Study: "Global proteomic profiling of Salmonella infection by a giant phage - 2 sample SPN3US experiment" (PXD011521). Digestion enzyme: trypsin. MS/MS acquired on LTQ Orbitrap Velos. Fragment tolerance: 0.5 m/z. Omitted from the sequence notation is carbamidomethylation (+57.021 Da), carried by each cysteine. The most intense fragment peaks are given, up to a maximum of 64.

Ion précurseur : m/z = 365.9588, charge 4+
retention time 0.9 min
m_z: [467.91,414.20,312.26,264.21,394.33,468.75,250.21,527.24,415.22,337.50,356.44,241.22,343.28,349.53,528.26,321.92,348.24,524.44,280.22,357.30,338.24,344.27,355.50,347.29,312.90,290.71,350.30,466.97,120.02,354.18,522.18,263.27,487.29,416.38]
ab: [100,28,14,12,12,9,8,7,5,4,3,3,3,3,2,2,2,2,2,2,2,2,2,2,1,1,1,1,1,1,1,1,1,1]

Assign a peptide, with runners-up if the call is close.
RADAIFIEELRK (confidence 0.99)

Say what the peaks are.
[(264.21, "b5++"), (312.26, "y7+++"), (343.28, "b3"), (394.33, "y6++ or b7++"), (414.20, "b4"), (415.22, "b4 13C"), (467.91, "y7++"), (524.44, "y8++")]

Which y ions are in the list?
y7 and y8.

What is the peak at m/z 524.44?
m/z 524.44 is due to y8++, that is, the last 8 residues (IFIEELRK), charge 2+.

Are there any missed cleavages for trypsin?
n = 2; after R1 and R11.